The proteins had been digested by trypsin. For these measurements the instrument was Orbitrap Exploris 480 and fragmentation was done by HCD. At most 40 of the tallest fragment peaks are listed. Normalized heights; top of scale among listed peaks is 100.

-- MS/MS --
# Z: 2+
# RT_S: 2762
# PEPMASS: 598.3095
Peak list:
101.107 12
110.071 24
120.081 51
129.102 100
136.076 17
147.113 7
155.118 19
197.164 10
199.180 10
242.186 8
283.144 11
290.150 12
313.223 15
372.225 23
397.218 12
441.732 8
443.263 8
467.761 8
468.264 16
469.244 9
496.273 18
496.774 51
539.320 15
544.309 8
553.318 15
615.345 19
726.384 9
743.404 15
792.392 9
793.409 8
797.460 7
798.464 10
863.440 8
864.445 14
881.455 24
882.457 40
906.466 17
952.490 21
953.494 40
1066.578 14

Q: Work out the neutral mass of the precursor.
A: Subtract 1.00728 from the m/z and multiply the result by 2: 1194.604 Da.

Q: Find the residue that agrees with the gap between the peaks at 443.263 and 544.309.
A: Taking the difference yields 101.046, in agreement with threonine (T), residue mass 101.048.

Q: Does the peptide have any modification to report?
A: Nope.

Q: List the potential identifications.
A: AAFYQATAPQK, 0.99

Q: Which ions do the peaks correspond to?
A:
101.107,immonium K
120.081,immonium F
129.102,y1-H2O
136.076,immonium Y
147.113,y1
290.150,b3
372.225,y3
443.263,y4
544.309,y5
615.345,y6
726.384,y7-NH3
743.404,y7
906.466,y8

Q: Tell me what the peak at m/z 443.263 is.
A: m/z 443.263, ion y4, the last 4 residues (APQK), charge 1+.

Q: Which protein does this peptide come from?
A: Choloylglycine hydrolase (cbh_2, A0A6N2UAK8, Bacteroides intestinalis), residues 255 to 265 (shared; other genes: 2).

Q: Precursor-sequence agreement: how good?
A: The mass error is +0.9 ppm, as the calculated m/z is 598.3089.